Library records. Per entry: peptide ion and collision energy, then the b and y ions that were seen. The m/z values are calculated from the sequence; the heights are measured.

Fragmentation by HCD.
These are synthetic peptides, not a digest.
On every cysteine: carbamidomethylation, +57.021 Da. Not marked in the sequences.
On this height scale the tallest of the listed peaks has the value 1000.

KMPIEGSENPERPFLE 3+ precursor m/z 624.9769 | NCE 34
148.060; 1000 [y1]
260.143; 208 [b2]
261.145; 277 [y2]
300.165; 86 [b5 2+]
328.675; 19 [b6 2+]
372.191; 8 [b7 2+]
408.213; 10 [y3]
444.235; 532 [y7 2+]
470.280; 106 [b4]
493.734; 10 [b9 2+]
501.256; 31 [y8 2+]
505.266; 139 [y4]
599.322; 155 [b5]
609.293; 9 [y10 2+]
656.344; 79 [b6]
661.367; 174 [y5]
684.832; 45 [b12 2+]
733.359; 12 [b13 2+]
743.376; 106 [b7]
790.409; 175 [y6]
806.893; 129 [b14 2+]
807.394; 134 [y14 2+]
863.435; 45 [b15 2+]
872.418; 161 [b8]
887.462; 790 [y7]
986.461; 105 [b9]
1001.505; 111 [y8]
1130.548; 12 [y9]

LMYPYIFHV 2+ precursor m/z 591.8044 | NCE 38
118.086; 15 [y1]
245.132; 510 [b2]
255.145; 1000 [y2]
388.211; 259 [y6 2+]
402.214; 433 [y3]
408.195; 45 [b3]
515.298; 179 [y4]
678.361; 190 [y5]
775.414; 297 [y6]
938.477; 71 [y7]

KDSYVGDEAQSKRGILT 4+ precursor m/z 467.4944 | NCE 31
120.066; 141 [y1]
166.084; 9 [b3 2+]
233.150; 33 [y2]
244.129; 250 [b2]
297.150; 15 [b5 2+]
331.161; 38 [b3]
451.775; 23 [y8 2+]
487.293; 152 [y9 2+]
494.225; 583 [b4]
551.814; 235 [y10 2+]
559.356; 26 [y5]
583.304; 15 [b16 3+]
593.293; 52 [b5]
609.328; 169 [y11 2+]
637.839; 1000 [y12 2+]
650.314; 17 [b6]
765.341; 18 [b7]
774.483; 68 [y7]
902.542; 41 [y8]
973.579; 19 [y9]

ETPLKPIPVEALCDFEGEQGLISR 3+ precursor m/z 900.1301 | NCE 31
175.119; 131 [y1]
231.098; 130 [b2]
262.151; 626 [y2]
328.150; 14 [b3]
337.203; 7 [y6 2+]
375.235; 467 [y3]
438.763; 35 [b8 2+]
441.234; 65 [b4]
488.319; 110 [y4]
494.757; 8 [y9 2+]
545.341; 433 [y5]
552.819; 192 [b10 2+]
568.291; 24 [y10 2+]
569.329; 32 [b5]
588.337; 240 [b11 2+]
644.879; 32 [b12 2+]
673.399; 372 [y6]
705.820; 50 [y12 2+]
724.895; 12 [b13 2+]
779.466; 195 [b7]
782.408; 36 [b14 2+]
802.442; 165 [y7]
855.942; 18 [b15 2+]
859.463; 1000 [y8]
876.519; 19 [b8]
920.464; 19 [b16 2+]
960.462; 27 [y17 2+]
975.587; 68 [b9]
988.506; 433 [y9]
1013.496; 13 [b18 2+]
1065.530; 10 [y19 2+]
1104.630; 82 [b10]
1106.036; 17 [b20 2+]
1135.574; 286 [y10]
1162.578; 12 [b21 2+]
1175.667; 187 [b11]
1234.646; 36 [y22 2+]
1250.601; 382 [y11]
1288.751; 103 [b12]
1410.632; 430 [y12]
1448.782; 20 [b13]
1523.716; 66 [y13]
1563.809; 43 [b14]
1594.753; 36 [y14]
1723.796; 17 [y15]

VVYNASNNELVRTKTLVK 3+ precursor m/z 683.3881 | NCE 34
147.113; 297 [y1]
199.144; 581 [b2]
246.181; 204 [y2]
359.265; 115 [y3]
362.207; 31 [b3]
460.313; 152 [y4]
547.287; 42 [b5]
650.901; 52 [y11 2+]
689.456; 29 [y6]
707.922; 135 [y12 2+]
751.438; 446 [y13 2+]
786.957; 558 [y14 2+]
794.926; 25 [b14 2+]
843.979; 692 [y15 2+]
845.557; 81 [y7]
925.510; 1000 [y16 2+]
944.625; 56 [y8]
975.044; 90 [y17 2+]
1057.709; 49 [y9]
1186.752; 23 [y10]
1300.795; 55 [y11]
1414.838; 48 [y12]
1501.870; 41 [y13]
1572.907; 28 [y14]

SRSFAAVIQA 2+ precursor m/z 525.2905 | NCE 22
218.114; 456 [y2]
244.140; 4 [b2]
310.661; 8 [b6 2+]
331.198; 196 [y3]
360.195; 239 [b7 2+]
416.737; 502 [b8 2+]
430.266; 27 [y4]
478.241; 11 [b4]
480.767; 244 [b9 2+]
501.303; 9 [y5]
549.278; 31 [b5]
572.340; 3 [y6]
620.315; 155 [b6]
719.383; 1000 [b7]
806.441; 2 [y8]
832.468; 769 [b8]
960.526; 9 [b9]

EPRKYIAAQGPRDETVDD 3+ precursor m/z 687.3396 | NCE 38
134.045; 700 [y1]
227.103; 10 [b2]
249.072; 1000 [y2]
337.685; 15 [b5 2+]
348.140; 14 [y3]
383.204; 61 [b3]
429.745; 13 [b7 2+]
465.264; 21 [b8 2+]
511.299; 40 [b4]
529.293; 22 [b9 2+]
674.362; 64 [b5]
684.381; 39 [b12 2+]
741.894; 468 [b13 2+]
787.446; 57 [b6]
806.416; 384 [b14 2+]
856.939; 207 [b15 2+]
858.483; 64 [b7]
906.474; 59 [b16 2+]
929.520; 54 [b8]
946.411; 53 [y8]
963.987; 48 [b17 2+]
1003.433; 100 [y9]
1057.579; 31 [b9]
1131.491; 24 [y10]
1202.528; 30 [y11]

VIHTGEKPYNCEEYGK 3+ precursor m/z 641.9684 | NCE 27
147.113; 56 [y1]
204.134; 89 [y2]
213.160; 105 [b2]
350.219; 340 [b3]
367.198; 162 [y3]
431.743; 13 [b8 2+]
450.182; 13 [y7 2+]
451.266; 68 [b4]
496.240; 39 [y4]
513.274; 29 [b9 2+]
580.240; 222 [y9 2+]
625.283; 29 [y5]
637.330; 39 [b6]
644.287; 67 [y10 2+]
650.311; 13 [b11 2+]
708.809; 20 [y11 2+]
714.832; 26 [b12 2+]
737.319; 366 [y12 2+]
765.425; 40 [b7]
779.354; 123 [b13 2+]
785.313; 59 [y6]
787.843; 1000 [y13 2+]
856.373; 935 [y14 2+]
860.885; 39 [b14 2+]
889.396; 40 [b15 2+]
899.356; 108 [y7]
912.915; 29 [y15 2+]
1062.420; 24 [y8]
1159.472; 206 [y9]
1287.567; 19 [y10]
1473.631; 16 [y12]

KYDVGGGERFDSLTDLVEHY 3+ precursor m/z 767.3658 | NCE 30
182.081; 524 [y1]
292.166; 202 [b2]
319.140; 1000 [y2]
407.193; 243 [b3]
448.183; 351 [y3]
506.261; 170 [b4]
547.251; 132 [y4]
555.272; 83 [b10 2+]
612.786; 224 [b11 2+]
620.304; 126 [b6]
660.335; 168 [y5]
712.844; 56 [b13 2+]
747.865; 70 [y12 2+]
775.362; 87 [y6]
820.881; 674 [b15 2+]
869.408; 170 [y15 2+]
876.410; 72 [y7]
877.423; 557 [b16 2+]
897.918; 629 [y16 2+]
926.957; 378 [b17 2+]
947.453; 411 [y17 2+]
991.479; 507 [b18 2+]
1004.966; 864 [y18 2+]
1076.526; 116 [y9]
1086.498; 711 [y19 2+]

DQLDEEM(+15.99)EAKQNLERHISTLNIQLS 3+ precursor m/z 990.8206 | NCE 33
106.050; 80 [y1]
219.134; 198 [y2]
244.093; 1000 [b2]
347.193; 92 [y3]
357.177; 117 [b3]
472.204; 85 [b4]
601.246; 36 [b5]
991.947; 92 [b16 2+]
1048.489; 161 [b17 2+]
1092.005; 84 [b18 2+]
1121.086; 60 [y19 2+]
1142.529; 44 [b19 2+]
1199.071; 192 [b20 2+]
1256.093; 427 [b21 2+]
1312.635; 117 [b22 2+]
1376.664; 49 [b23 2+]